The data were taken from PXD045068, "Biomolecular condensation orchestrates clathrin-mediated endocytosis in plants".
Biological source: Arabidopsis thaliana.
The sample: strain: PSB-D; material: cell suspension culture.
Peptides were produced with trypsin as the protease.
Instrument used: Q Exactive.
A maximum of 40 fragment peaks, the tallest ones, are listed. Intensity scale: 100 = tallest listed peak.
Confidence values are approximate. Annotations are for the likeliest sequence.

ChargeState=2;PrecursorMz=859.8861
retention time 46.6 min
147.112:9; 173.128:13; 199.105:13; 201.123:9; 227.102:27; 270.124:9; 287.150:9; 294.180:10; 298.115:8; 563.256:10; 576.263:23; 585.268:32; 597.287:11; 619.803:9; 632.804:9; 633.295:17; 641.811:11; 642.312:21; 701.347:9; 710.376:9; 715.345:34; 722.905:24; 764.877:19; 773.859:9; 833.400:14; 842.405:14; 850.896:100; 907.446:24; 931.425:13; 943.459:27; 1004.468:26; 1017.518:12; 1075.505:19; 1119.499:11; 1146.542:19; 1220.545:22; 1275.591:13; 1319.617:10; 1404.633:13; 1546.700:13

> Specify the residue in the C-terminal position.
K, that is, lysine.

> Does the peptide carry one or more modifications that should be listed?
No.

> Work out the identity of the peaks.
147.11 -> y1 +K; 294.18 -> y2 +F; 1004.47 -> y8; 1075.51 -> y9 +A; 1146.54 -> y10 +A; 1275.59 -> y11 +E; 1404.63 -> y12 +E; 298.12 -> b2-NH3; 287.15 -> a2

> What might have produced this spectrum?
  QWEEAATDFFEAFK | secure, 99%

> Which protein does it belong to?
COP9 signalosome complex subunit 2 (CSN2, Q8W207), residues 246 to 259 (shared; other genes: 1).

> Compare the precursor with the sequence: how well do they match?
The error is -2.8 ppm, given a calculated m/z of 859.8885.